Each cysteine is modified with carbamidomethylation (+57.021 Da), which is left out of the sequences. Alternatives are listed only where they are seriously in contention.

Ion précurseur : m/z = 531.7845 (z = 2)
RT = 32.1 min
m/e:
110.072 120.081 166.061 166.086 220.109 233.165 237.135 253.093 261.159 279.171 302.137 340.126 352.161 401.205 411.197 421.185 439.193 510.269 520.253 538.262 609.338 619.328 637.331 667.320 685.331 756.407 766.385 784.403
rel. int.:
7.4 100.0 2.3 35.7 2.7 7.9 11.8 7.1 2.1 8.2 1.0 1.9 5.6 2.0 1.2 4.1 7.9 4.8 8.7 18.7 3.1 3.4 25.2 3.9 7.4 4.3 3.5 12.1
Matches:
#1 VHDSVVFIF (99%)
Modifications: none
Chemical formula: C52H75N11O13
Mass error: -0.1 ppm
Matched intensity: 91%
Backbone bonds with an ion: 7 of 8
Residues the ladder does not order: V1-H2
Fragment annotation: {"166.09": "y1", "279.17": "y2", "237.14": "b2", "352.16": "b3", "439.19": "b4", "538.26": "b5", "637.33": "b6", "784.40": "b7", "261.16": "y2-H2O", "421.19": "b4-H2O", "520.25": "b5-H2O", "766.39": "b7-H2O", "411.20": "a4", "510.27": "a5", "609.34": "a6", "756.41": "a7", "253.09": "int. HD", "302.14": "int. DSV", "340.13": "int. HDS", "401.21": "int. DSVV", "110.07": "imm. H", "120.08": "imm. F"}

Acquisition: Proteolysis: trypsin. These spectra were measured on Q Exactive.